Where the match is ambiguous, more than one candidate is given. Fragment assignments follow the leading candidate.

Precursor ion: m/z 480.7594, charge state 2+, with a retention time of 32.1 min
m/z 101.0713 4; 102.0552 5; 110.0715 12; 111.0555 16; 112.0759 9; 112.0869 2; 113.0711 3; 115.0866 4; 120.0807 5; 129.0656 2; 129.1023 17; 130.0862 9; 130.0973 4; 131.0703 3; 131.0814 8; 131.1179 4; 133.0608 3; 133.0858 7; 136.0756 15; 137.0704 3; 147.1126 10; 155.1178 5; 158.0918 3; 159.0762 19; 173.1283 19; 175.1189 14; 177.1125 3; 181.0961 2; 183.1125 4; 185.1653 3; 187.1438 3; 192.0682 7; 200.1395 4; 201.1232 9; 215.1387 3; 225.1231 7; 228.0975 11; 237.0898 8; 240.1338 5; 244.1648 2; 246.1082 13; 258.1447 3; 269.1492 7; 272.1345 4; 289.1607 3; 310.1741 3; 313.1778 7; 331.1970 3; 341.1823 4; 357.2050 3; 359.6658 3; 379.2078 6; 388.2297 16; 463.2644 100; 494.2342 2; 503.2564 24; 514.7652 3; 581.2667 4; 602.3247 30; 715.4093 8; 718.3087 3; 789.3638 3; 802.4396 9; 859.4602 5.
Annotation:
  175.1189 y(1)
  289.1607 y(2)
  388.2297 y(3)
  503.2564 y(4)
  602.3247 y(5)
  715.4093 y(6)
  802.4396 y(7)
  859.4602 y(8)
  159.0762 b(2)
  246.1082 b(3)
  158.0918 y(1)-NH3
  272.1345 y(2)-NH3
  228.0975 b(3)-H2O
  341.1823 b(4)-H2O
  131.0814 a(2)
  240.1338 int. GSL-H2O
  258.1447 int. GSL
  112.0869 imm(R-NH3)
Peptide candidates:
1. TGSLVDVNR - secure
Mods: none | Theoretical neutral mass: 959.5036 Da | Mass error: +0.7 ppm | Share of listed intensity explained: 34% | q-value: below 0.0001 | Source protein: Protein mago nashi (mago, P49028) | Position in protein: 105-113 | Protein's organism: Drosophila melanogaster | Neutral mass: 959.504 Da | Residues the ladder does not order: none

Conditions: Species sampled: Drosophila melanogaster. Proteolysis was carried out with trypsin. Note that the data were acquired on Q Exactive with HCD fragmentation.